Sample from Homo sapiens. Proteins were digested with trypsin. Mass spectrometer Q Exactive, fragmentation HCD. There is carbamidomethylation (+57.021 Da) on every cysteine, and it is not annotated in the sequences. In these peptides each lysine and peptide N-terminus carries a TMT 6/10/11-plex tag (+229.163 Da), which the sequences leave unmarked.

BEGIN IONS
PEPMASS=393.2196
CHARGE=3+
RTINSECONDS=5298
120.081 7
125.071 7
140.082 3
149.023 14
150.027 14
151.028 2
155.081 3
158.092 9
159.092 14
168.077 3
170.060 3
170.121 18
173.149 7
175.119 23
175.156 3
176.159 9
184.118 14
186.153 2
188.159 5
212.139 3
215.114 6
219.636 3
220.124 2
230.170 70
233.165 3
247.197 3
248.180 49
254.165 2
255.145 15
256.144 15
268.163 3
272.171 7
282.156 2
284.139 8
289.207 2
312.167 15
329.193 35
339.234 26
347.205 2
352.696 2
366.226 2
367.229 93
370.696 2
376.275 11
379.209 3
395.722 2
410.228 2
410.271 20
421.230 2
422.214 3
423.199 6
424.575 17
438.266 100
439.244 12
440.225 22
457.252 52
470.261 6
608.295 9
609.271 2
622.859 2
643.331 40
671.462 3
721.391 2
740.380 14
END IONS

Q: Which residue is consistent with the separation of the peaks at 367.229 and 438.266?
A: Between the peaks lies a gap of 71.037, matching alanine (A), for which the residue mass is 71.037.

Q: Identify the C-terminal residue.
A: Arginine [R].

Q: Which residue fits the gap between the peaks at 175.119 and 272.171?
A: Between the peaks lies a gap of 97.052, matching proline (P), for which the residue mass is 97.053.

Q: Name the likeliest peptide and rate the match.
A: HAPWQGPR
Probability correct: 0.99
Next best: none

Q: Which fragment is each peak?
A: 155.081 = internal GP, 158.092 = y1-NH3, 159.092 = W immonium, 175.119 = y1, 184.118 = b1^2, 215.114 = y5^3, 219.636 = b2^2, 230.170 = whole tag, 255.145 = y2-NH3, 256.144 = internal PW-CO, 268.163 = b3^2, 272.171 = y2, 284.139 = internal PW, 312.167 = y3-NH3, 329.193 = y3, 339.234 = a1, 367.229 = b1, 370.696 = y6^2, 410.271 = a2, 438.266 = b2, 439.244 = y4-H2O, 440.225 = y4-NH3, 457.252 = y4, 643.331 = y5, 721.391 = b4, 740.380 = y6